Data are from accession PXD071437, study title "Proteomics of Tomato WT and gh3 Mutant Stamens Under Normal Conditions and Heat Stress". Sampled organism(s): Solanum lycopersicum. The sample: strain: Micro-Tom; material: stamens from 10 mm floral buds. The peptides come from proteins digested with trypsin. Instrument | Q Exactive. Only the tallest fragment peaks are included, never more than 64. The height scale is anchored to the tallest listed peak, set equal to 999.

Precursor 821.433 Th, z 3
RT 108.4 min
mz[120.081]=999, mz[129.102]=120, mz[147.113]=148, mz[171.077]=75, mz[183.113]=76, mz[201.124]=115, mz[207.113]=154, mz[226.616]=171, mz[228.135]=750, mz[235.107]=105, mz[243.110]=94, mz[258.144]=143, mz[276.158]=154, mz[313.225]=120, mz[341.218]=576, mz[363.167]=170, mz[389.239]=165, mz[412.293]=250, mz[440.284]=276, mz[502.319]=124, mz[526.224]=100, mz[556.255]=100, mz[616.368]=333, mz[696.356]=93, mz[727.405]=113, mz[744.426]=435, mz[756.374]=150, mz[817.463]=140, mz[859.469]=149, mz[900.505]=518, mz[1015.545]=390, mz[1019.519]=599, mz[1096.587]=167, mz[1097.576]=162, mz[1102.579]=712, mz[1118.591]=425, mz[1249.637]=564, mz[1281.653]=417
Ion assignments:
y1 +K	147.113
y2 +E	276.158
y3 +I	389.239
y4 +L	502.319
y5 +N	616.368
y6 +Q	744.426
y8 +GV	900.505
y9 +D	1015.545
y10 +S	1102.579
y11 +F	1249.637
b3 +AGV	228.135
b4 +L	341.218
b5 +V	440.284
y1-H2O	129.102
y2-H2O	258.144
y6-NH3	727.405
b13-H2O	1096.587
a4	313.225
a5	412.293
internal TV-H2O	183.113
internal TV	201.124
internal FS-CO	207.113
internal FS	235.107
internal QN	243.110
F immonium	120.081
Peptide matches:
1) AGVLVGTGMGGLTVFSDGVQNLIEK [99%]
Chemical formula: C108H180N28O35S; Calculated monoisotopic mass: 2461.2887 Da; Matched intensity: 73%; Backbone bonds with an ion: 13 of 24; Protein: 3-oxoacyl-[acyl-carrier-protein] synthase I, chloroplastic (LOC101267959, A0A3Q7F246); Order not shown by the fragments: A1-V3, G6-V14, G18-V19